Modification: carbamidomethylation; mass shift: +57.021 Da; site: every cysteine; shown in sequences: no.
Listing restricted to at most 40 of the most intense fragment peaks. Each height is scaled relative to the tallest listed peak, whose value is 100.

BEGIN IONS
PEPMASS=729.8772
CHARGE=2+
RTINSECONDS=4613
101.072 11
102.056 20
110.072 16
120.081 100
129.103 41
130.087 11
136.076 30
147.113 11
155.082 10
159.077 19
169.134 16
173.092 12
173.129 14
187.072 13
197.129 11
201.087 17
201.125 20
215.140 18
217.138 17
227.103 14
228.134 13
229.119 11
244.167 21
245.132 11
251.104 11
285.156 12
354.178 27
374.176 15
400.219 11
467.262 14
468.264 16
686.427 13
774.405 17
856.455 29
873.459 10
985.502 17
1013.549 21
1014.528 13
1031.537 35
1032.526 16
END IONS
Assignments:
102.056 → Imm-E
129.103 → y1-H2O
130.087 → y1-NH3
147.113 → y1
173.092 → a2
201.087 → b2
228.134 → internal GGL
285.156 → internal GGLG
400.219 → y4-NH3
774.405 → y7
1031.537 → y10
Peptide: AEGGLGTVIEDGNVK
Confidence in the match: strong, 90%
PTMs: none; Explained intensity: 26%; Cleavages seen: 4 of 14; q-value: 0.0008; Organism: Nematostella vectensis; Order not fixed by the main ion series: A1-E2, G3-L5, G6-V8, I9-V14

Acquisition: Source species: Nematostella vectensis. Sample details: material: whole polyps (3 females pooled); strain: North Carolina population; treatment: control (20 °C, normal conditions). The digesting enzyme was trypsin. For these measurements the instrument was Q Exactive and fragmentation was done by HCD.